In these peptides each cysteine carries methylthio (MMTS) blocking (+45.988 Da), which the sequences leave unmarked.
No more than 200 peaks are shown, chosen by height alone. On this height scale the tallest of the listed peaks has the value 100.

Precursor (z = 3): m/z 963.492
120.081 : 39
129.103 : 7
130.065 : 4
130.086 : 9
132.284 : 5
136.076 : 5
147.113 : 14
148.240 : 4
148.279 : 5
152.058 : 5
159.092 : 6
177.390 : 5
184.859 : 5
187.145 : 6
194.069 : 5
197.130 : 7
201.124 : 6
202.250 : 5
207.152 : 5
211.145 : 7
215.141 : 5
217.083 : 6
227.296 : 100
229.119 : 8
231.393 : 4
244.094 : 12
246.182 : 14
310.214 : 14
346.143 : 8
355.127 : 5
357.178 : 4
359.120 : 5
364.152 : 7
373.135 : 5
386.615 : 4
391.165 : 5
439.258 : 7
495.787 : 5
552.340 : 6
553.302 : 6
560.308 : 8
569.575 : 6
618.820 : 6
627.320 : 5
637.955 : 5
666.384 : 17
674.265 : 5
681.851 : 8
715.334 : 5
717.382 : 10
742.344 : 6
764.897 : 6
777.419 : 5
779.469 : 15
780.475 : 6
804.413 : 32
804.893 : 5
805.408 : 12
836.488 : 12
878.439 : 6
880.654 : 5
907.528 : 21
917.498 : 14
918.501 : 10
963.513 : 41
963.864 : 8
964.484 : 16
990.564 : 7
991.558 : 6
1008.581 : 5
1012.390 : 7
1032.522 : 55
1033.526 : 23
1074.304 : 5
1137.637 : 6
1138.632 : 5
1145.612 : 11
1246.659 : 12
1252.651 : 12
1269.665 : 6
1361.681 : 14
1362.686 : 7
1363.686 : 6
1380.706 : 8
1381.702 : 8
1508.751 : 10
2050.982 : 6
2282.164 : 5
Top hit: IPVIENLGATEDQFDTIDLSDNEIVK (prob. 90%)
Modified residues: none; Matched intensity: 58%; Bond coverage: 19 of 25; Precursor neutral mass: 2887.454 Da; Residues the ladder does not order: I1-P2, I4-E5, E11-D12, D21-I24
Identified fragments:
120.081: Imm-F
129.103: y1-H2O+
130.086: y1-NH3+
147.113: y1+
187.145: TI-CO internal
197.130: PV internal
201.124: LS internal
211.145: b2+
215.141: TI internal
217.083: DT internal
229.119: ID internal
244.094: EN internal
246.182: y2+
310.214: b3+
346.143: FDT-H2O internal
355.127: EDQ-H2O internal
357.178: IEN internal
359.120: DNE internal
364.152: FDT internal
373.135: EDQ internal
391.165: DQF internal
439.258: PVIE internal
552.340: b5+
553.302: PVIEN internal
666.384: b6+
717.382: y6+
779.469: b7+
780.475: b7+ 13C
804.413: y7+
836.488: b8+
907.528: b9+
917.498: y8+
918.501: y8+ 13C
990.564: b10-H2O+
1008.581: b10+
1032.522: y9+
1033.526: y9+ 13C
1145.612: y10+
1246.659: y11+
1252.651: b12+
1361.681: y12+
1362.686: y12+ 13C
1363.686: y12+ 13C2
1380.706: b13+
1381.702: b13+ 13C
1508.751: y13+

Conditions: organism=Arabidopsis thaliana. Sample details: strain: Col-0; material: seedlings, 7-day-old; extract: streptavidin pull-down of biotinylated proteins, on-bead trypsin digest. The protease used was trypsin. Instrument = Orbitrap Exploris 480; fragmentation = HCD.